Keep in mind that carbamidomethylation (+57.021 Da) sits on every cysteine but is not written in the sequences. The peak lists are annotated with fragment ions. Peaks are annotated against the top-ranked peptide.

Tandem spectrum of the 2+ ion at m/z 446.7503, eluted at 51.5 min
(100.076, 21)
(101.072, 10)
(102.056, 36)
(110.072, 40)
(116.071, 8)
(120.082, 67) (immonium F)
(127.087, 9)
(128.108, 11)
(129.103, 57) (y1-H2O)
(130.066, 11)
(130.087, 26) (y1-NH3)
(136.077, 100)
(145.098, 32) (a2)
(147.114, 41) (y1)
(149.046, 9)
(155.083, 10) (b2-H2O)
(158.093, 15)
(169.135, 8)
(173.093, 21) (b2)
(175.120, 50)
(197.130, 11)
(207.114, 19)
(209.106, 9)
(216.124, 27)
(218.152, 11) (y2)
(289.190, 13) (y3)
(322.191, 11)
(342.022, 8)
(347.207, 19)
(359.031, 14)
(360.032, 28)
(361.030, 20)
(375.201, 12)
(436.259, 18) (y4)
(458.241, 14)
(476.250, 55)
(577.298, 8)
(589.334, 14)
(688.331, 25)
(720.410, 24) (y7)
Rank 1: ATGNIFAAK [confident, 99%]
PTMs: none
Formula: C40H65N11O12
Monoisotopic mass: 891.4814 Da
Explained intensity: 34%
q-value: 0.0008
Measured neutral mass: 891.486 Da
Order not fixed by the main ion series: A1-T2, G3-I5

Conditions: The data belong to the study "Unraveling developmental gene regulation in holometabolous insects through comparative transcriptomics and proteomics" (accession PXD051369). Sample species: Bombyx mori. Sample details: material: whole animal; time: egg, freshly laid (white); stage: egg. The peptides come from proteins digested with trypsin. Fragmentation: HCD; instrument: Orbitrap Exploris 480.